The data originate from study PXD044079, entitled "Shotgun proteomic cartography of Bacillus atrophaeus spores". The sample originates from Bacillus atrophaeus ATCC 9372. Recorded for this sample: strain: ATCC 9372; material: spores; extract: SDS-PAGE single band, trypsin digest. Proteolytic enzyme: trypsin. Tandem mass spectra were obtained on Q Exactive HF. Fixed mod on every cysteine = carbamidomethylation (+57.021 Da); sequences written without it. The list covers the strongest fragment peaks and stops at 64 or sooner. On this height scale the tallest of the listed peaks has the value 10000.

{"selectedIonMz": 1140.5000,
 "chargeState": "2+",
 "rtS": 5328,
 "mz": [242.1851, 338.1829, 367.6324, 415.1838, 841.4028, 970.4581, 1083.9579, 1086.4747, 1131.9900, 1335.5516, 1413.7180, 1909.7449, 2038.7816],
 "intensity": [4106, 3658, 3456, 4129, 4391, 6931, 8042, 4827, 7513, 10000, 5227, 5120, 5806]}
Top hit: IKENTEDDSYDEFLENYR
Confidence: 90%
Not ruled out: none
PTMs: none
Monoisotopic mass: 2278.9866 Da
Mass error: -0.5 ppm
Share of listed intensity explained: 56%
Bonds covered: 5 of 17
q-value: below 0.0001
Protein: Chaperone protein HtpG (htpG, A0ABN3ZK14)
Position in protein: 173-190
Species: Bacillus atrophaeus
Order not shown by the fragments: N4-D11, E12-N16, Y17-R18
Interpreted peaks: {"1083.9579": "y17(2+)", "1131.9900": "precursor-NH3(2+)", "970.4581": "y7", "2038.7816": "y16", "1909.7449": "y15", "242.1851": "b2", "338.1829": "y2"}